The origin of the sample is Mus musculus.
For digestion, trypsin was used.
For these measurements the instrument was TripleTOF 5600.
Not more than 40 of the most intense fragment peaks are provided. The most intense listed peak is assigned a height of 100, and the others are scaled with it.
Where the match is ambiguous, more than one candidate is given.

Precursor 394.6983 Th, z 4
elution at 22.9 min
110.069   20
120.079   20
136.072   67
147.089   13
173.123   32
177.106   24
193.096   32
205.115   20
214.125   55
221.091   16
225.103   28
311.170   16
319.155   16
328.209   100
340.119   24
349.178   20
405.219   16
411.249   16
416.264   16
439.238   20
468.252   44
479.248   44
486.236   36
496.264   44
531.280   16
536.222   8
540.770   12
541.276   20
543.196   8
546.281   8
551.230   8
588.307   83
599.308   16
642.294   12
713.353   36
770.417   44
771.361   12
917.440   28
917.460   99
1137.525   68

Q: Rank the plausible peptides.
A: RGPQGYGFNLHSDK
Assignment confidence: confident, 99%

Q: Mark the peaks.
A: 486.236 -> y4 | 599.308 -> y5 | 713.353 -> y6 | 917.440 -> y8 | 1137.525 -> y10 | 214.125 -> b2 | 439.238 -> b4 | 496.264 -> b5 | 147.089 -> b3-H2O++ | 642.294 -> b6-NH3 | 110.069 -> Imm-H | 120.079 -> Imm-F